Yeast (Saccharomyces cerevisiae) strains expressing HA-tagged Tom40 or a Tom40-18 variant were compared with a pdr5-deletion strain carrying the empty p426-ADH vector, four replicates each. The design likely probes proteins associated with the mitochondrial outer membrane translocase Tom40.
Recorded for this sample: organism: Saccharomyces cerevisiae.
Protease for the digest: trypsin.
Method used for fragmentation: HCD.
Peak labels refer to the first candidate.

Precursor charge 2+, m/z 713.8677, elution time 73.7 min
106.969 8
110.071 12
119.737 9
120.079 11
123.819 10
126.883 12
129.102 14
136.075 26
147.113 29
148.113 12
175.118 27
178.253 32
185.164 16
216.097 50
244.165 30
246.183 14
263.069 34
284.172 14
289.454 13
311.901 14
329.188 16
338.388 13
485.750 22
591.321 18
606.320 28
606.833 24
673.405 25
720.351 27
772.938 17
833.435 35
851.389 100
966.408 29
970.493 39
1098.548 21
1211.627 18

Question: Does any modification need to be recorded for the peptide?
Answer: No modification to report.

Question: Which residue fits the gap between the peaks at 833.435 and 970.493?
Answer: A difference of 137.058 is observed; it matches histidine (H), residue mass 137.059.

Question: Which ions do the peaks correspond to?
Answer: 110.071 -> immonium H, 175.118 -> y1, 216.097 -> b2, 485.750 -> y8^2+, 606.320 -> y10^2+, 720.351 -> y6, 833.435 -> y7, 970.493 -> y8, 1098.548 -> y9, 1211.627 -> y10

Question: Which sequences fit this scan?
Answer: SQLQHIESEISR
How sure: 0.99
Other candidates: none in contention

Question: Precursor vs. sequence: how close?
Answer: The error is -0.3 ppm relative to the theoretical m/z of 713.8679.